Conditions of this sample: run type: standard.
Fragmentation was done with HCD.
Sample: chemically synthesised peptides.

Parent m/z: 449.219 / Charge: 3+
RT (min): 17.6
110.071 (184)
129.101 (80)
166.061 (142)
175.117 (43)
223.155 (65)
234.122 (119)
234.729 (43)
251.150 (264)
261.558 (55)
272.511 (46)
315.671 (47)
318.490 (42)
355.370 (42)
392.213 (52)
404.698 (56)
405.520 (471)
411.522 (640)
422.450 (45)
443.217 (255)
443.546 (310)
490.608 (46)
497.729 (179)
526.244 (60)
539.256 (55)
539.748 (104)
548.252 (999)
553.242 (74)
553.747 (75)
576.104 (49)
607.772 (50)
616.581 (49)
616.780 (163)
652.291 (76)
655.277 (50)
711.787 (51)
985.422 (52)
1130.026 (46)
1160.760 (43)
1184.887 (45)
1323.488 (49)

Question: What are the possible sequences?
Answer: IHTGERPYGC(cam)R [99%]

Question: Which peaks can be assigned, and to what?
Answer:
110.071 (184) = H immonium
129.101 (80) = ?
166.061 (142) = ?
175.117 (43) = y(1)
223.155 (65) = a(2)
234.122 (119) = ?
234.729 (43) = ?
251.150 (264) = b(2)
261.558 (55) = ?
272.511 (46) = ?
315.671 (47) = ?
318.490 (42) = ?
355.370 (42) = ?
392.213 (52) = ?
404.698 (56) = y(6)++
405.520 (471) = ?
411.522 (640) = y(10)+++
422.450 (45) = ?
443.217 (255) = precursor-H2O+++
443.546 (310) = precursor-NH3+++
490.608 (46) = ?
497.729 (179) = y(8)++
526.244 (60) = ?
539.256 (55) = y(9)-H2O++
539.748 (104) = y(9)-NH3++
548.252 (999) = y(9)++
553.242 (74) = ?
553.747 (75) = ?
576.104 (49) = ?
607.772 (50) = y(10)-H2O++
616.581 (49) = ?
616.780 (163) = y(10)++
652.291 (76) = y(5)
655.277 (50) = ?
711.787 (51) = ?
985.422 (52) = ?
1130.026 (46) = ?
1160.760 (43) = ?
1184.887 (45) = ?
1323.488 (49) = ?